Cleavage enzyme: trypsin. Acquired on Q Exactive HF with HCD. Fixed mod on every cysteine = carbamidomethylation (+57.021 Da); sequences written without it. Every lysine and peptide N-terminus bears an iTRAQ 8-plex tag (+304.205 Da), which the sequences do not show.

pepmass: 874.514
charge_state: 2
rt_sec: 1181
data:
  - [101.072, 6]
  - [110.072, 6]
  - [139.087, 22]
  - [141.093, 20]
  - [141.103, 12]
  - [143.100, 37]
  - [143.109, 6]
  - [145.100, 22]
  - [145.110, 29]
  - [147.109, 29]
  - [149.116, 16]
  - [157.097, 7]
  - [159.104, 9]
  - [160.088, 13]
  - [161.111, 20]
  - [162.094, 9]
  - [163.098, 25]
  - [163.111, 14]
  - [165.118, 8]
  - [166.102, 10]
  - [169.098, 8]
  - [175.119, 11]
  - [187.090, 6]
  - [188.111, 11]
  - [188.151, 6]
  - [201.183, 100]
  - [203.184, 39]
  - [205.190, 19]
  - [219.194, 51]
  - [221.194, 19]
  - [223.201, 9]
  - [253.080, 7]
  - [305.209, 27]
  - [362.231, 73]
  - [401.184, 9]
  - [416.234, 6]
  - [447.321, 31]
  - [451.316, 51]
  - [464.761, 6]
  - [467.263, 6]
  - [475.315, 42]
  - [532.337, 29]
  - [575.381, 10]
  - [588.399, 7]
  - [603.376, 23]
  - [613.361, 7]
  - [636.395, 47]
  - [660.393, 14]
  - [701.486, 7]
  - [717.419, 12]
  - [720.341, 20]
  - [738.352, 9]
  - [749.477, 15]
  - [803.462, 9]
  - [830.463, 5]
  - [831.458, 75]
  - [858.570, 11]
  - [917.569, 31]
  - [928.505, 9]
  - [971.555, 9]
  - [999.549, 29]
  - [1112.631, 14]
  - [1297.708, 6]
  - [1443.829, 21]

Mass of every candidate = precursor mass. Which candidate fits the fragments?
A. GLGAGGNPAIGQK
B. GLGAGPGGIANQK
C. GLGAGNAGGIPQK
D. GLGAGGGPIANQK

Answer: A
Matches among the b and y ions: 15 for A, 7 for B, 7 for C and 8 for D.

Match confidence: 99%
Interpreted peaks:
- imm(Q), 101.072
- intact tag, 305.209
- b1, 362.231
- a2, 447.321
- y1, 451.316
- b2, 475.315
- b3, 532.337
- a4, 575.381
- b4, 603.376
- y3, 636.395
- b5, 660.393
- b6, 717.419
- y4, 749.477
- a7, 803.462
- b7, 831.458
- y6, 917.569
- b8, 928.505
- a9, 971.555
- b9, 999.549
- b10, 1112.631
- b12, 1297.708